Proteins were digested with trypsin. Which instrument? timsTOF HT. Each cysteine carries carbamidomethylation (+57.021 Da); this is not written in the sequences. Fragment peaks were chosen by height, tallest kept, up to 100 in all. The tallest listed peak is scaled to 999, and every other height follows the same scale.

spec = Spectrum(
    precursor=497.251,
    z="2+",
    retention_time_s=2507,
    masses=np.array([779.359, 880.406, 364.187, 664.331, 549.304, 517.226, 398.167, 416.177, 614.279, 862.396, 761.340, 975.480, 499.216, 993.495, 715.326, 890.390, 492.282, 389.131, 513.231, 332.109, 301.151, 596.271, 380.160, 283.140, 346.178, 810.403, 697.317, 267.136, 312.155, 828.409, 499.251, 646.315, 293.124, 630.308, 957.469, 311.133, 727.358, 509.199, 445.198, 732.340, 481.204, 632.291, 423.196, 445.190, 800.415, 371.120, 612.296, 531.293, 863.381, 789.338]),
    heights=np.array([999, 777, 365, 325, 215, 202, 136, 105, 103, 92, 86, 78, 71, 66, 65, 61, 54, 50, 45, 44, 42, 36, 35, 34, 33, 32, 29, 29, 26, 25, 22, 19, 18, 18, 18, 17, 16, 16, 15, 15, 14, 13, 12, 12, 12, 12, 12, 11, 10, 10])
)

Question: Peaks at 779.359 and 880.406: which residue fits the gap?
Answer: The observed gap, 101.047, agrees with the residue mass of threonine (T), 101.048.

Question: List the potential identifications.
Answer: LTDDGKPTF, 0.99

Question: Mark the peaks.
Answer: 267.136 -> y2; 301.151 -> int(DGK); 312.155 -> b3-H2O; 332.109 -> int(TDD); 346.178 -> y3-H2O; 364.187 -> y3; 389.131 -> int(TDDG); 416.177 -> int(DDGK); 445.190 -> b4; 492.282 -> y4; 531.293 -> y5-H2O; 549.304 -> y5; 612.296 -> b6-H2O; 630.308 -> b6; 646.315 -> y6-H2O; 664.331 -> y6; 727.358 -> b7; 761.340 -> y7-H2O; 779.359 -> y7; 800.415 -> a8; 810.403 -> b8-H2O; 828.409 -> b8; 862.396 -> y8-H2O; 863.381 -> y8-NH3; 880.406 -> y8; 993.495 -> precursor